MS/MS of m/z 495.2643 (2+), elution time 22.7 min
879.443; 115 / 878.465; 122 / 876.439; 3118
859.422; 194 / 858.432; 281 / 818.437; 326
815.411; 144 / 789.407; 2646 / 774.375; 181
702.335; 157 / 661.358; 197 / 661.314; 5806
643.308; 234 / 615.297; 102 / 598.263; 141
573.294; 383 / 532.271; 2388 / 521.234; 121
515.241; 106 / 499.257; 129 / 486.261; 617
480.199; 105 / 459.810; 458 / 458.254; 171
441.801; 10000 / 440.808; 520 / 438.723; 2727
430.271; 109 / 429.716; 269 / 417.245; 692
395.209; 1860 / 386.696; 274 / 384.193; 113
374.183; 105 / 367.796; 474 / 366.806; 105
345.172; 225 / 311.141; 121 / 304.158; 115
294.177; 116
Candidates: no peptide assigned

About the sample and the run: Protease for the digest: trypsin. The mass spectrometer was maXis.